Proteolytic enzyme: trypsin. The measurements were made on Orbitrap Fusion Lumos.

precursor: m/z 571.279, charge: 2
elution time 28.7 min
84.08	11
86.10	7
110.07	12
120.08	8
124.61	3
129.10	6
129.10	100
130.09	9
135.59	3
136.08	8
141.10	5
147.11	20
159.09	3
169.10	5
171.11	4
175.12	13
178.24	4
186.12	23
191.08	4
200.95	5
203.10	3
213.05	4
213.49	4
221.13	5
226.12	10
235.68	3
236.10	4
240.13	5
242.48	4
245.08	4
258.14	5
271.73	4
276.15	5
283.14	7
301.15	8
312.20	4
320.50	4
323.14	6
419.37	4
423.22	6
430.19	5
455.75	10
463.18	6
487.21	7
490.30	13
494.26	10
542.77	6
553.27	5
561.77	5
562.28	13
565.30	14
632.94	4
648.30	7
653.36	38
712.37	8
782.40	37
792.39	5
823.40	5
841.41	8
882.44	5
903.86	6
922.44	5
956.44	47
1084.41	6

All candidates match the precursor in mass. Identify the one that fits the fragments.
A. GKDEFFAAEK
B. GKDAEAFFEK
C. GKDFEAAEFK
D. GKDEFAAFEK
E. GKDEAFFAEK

Option D: GKDEFAAFEK. Compare the matched b and y ions: 10 for A, 8 for B, 10 for C, 13 for D and 11 for E.

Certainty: 99%
Explained peaks: y1 147.11, y2 276.15, y3 423.22, y4 494.26, y5 565.30, y6 712.37, y7 841.41, y8 956.44, y9++ 542.77, b2 186.12, b3 301.15, b4 430.19, b6 648.30, y1-H2O 129.10, y1-NH3 130.09, y2-H2O 258.14, y7-H2O 823.40, b2-NH3 169.10, b3-H2O 283.14, precursor-H2O++ 562.28, internal DEFA 463.18, immonium K-NH3 84.08, immonium F 120.08